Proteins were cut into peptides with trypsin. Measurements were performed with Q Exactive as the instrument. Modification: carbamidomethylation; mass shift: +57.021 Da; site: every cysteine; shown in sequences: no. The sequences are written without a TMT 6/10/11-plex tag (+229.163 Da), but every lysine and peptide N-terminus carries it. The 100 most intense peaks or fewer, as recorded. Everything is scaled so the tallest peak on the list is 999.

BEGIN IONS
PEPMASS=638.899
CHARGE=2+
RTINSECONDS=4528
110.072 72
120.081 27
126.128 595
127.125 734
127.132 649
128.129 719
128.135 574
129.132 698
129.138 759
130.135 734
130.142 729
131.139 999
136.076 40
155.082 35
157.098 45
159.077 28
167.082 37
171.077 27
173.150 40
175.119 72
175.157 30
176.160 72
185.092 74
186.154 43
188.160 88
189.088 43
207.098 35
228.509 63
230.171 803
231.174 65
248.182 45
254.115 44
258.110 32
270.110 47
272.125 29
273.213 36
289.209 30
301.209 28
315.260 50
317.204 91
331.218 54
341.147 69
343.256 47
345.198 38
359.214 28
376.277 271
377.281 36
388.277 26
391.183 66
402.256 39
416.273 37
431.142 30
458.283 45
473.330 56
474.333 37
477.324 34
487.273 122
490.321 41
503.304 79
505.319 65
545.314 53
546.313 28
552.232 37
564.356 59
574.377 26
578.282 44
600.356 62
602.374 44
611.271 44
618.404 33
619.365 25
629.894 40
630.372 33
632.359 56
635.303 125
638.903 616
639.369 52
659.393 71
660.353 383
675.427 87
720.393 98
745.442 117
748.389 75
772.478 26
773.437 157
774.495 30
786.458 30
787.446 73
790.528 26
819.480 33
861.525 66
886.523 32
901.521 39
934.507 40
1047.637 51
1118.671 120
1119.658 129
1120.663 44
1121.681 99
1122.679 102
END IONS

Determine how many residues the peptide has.
Residues: 8.

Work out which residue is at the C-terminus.
Lysine [K].

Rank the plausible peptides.
SVSVGIEK [99%]

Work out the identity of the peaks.
376.277 y1+ +K, 505.319 y2+ +E, 618.404 y3+ +I, 675.427 y4+ +G, 774.495 y5+ +V, 861.525 y6+ +S, 317.204 b1+ +S, 416.273 b2+ +V, 503.304 b3+ +S, 602.374 b4+ +V, 659.393 b5+ +G, 772.478 b6+ +I, 901.521 b7+ +E, 289.209 a1+, 388.277 a2+, 574.377 a4+, 629.894 prec-H2O++, 638.903 prec++, 230.171 intact tag, 126.128 tag reporter, 127.125 tag reporter, 127.132 tag reporter, 128.129 tag reporter, 128.135 tag reporter, 129.132 tag reporter, 129.138 tag reporter, 130.135 tag reporter, 130.142 tag reporter, 131.139 tag reporter, 231.174 intact tag iso1, 377.281 y1+ iso1

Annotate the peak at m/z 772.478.
m/z 772.478: b6+, the first 6 residues (SVSVGI), charge 1+.

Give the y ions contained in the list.
y1, y2, y3, y4, y5 and y6.

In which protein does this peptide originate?
Homoserine dehydrogenase (HOM6, P31116), residues 297 to 304.

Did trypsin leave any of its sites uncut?
None were missed.